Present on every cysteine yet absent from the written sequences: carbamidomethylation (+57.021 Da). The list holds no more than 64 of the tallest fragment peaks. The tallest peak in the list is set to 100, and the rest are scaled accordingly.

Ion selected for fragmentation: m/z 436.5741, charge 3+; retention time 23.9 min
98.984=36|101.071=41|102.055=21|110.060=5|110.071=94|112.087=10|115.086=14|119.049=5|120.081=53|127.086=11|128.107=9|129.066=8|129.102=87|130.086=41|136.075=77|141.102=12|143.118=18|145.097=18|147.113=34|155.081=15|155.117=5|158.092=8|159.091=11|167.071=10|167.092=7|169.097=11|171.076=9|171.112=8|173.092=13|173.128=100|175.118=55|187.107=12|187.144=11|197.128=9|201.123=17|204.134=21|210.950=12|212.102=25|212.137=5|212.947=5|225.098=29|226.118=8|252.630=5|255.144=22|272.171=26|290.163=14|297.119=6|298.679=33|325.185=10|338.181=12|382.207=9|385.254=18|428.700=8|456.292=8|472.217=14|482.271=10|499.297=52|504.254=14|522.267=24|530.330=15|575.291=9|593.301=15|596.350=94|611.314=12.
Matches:
- HSITTATPNLPR: 0.99
PTMs: none | Molecular formula: C56H94N18O18 | Precursor error: +0.9 ppm | Matched intensity: 38% | Neutral mass: 1306.700 Da
Peaks accounted for:
110.071  imm. H
112.087  imm. R-NH3
158.092  y1-NH3
175.118  y1
225.098  b2
255.144  y2-NH3
272.171  y2
290.163  y5-NH3^2+
298.679  y5^2+
325.185  internal-PNL
338.181  b3
385.254  y3
482.271  y4-NH3
499.297  y4
522.267  b5-H2O
593.301  b6-H2O
596.350  y5
611.314  b6

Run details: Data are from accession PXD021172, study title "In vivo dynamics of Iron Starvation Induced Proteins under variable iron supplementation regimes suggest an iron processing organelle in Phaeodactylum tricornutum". In terms of species, the sample is from Phaeodactylum tricornutum. Sample details: material: cells. Digestion enzyme: trypsin. The data come from Q Exactive Plus.